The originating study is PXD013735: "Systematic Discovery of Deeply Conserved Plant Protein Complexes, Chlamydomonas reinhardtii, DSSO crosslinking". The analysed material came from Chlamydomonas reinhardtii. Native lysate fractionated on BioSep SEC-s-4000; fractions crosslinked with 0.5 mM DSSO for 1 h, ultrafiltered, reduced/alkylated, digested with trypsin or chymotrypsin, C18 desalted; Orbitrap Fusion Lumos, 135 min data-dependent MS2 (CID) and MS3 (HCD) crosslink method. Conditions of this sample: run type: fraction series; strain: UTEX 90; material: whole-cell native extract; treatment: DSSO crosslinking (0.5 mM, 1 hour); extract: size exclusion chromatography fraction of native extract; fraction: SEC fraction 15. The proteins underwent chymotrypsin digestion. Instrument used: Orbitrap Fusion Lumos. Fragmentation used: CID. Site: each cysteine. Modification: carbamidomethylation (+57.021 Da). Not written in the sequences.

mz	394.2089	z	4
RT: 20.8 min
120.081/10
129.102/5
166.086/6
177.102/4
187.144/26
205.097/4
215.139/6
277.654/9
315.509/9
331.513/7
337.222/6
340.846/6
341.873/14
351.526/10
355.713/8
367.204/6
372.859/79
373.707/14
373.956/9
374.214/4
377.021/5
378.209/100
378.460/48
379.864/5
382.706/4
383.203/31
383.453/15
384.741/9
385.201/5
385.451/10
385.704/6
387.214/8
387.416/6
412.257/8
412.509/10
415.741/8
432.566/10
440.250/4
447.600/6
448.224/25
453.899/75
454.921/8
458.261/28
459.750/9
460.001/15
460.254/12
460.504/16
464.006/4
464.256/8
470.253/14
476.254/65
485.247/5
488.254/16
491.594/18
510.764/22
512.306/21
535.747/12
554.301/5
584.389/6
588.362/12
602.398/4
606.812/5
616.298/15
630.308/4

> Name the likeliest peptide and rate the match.
#1 TLKDGDRPHLM[Oxidation]KF (99%)

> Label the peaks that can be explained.
166.086 [y1] | 554.301 [y4] | 277.654 [y4²⁺] | 315.509 [y7³⁺] | 372.859 [y9³⁺] | 616.298 [y10²⁺] | 453.899 [y11³⁺] | 491.594 [y12³⁺] | 215.139 [b2] | 458.261 [b4] | 630.308 [b6] | 510.764 [b9²⁺] | 340.846 [b9³⁺] | 470.253 [b12³⁺] | 440.250 [b4-H2O] | 187.144 [a2] | 378.209 [p-CH4SO⁴⁺] | 120.081 [Imm-F] | 378.460 [p-CH4SO⁴⁺ iso1]

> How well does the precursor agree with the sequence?
The error is -1.1 ppm, given a calculated m/z of 394.2093.

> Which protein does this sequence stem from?
Uncharacterized protein (CHLRE_01g011000v5, A8HP90), residues 211 to 223.